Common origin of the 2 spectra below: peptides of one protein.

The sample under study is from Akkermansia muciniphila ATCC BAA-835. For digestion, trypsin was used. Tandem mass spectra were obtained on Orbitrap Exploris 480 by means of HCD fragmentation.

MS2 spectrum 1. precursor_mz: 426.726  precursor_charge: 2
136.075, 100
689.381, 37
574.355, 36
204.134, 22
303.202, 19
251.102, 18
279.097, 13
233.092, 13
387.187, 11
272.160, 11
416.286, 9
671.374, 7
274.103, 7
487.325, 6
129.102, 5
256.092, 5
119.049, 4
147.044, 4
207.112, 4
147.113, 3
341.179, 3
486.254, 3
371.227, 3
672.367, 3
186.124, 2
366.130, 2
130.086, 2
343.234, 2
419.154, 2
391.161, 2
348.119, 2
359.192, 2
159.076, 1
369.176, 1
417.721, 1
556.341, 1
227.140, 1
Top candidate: YDSALVGK
Chance of being right: 0.99
Annotated peaks: 129.102 y1-18, 130.086 y1-17, 136.075 imm Y, 147.113 y1, 159.076 int SA, 186.124 y2-18, 204.134 y2, 251.102 a2, 256.092 int DSA-18, 272.160 int SAL, 274.103 int DSA, 279.097 b2, 303.202 y3, 348.119 b3-18, 366.130 b3, 371.227 int SALV, 387.187 int DSAL, 416.286 y4, 417.721 precursor-18^2, 419.154 b4-18, 487.325 y5, 556.341 y6-18, 574.355 y6, 671.374 y7-18, 689.381 y7

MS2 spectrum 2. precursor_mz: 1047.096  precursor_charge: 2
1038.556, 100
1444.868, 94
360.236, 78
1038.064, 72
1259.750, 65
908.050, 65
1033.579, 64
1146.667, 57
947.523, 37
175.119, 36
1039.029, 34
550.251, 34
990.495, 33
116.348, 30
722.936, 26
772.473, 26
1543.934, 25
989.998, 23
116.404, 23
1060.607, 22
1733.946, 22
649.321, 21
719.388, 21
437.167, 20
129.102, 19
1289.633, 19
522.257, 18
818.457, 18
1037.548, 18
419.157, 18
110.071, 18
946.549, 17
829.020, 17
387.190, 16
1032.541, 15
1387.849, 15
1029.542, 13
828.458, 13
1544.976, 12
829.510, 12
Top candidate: YDSALVGKLISKVMLDGKR
Chance of being right: 0.99
Annotated peaks: 175.119 y1, 360.236 y3, 387.190 int DSAL, 419.157 b4-18, 437.167 b4, 522.257 a5, 550.251 b5, 649.321 b6, 719.388 y6, 722.936 y13^2, 772.473 y14^2, 818.457 y7, 829.020 y15^2, 908.050 y17^2, 946.549 y8, 947.523 b9, 1033.579 y9, 1060.607 b10, 1146.667 y10, 1259.750 y11, 1387.849 y12, 1444.868 y13, 1543.934 y14, 1733.946 b16

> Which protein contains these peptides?
Small ribosomal subunit protein uS7 (rpsG, B2UMU3).

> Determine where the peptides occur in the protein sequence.
YDSALVGK (18-25), YDSALVGKLISKVMLDGKR (18-36).

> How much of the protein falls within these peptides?
19/157 residues (12%).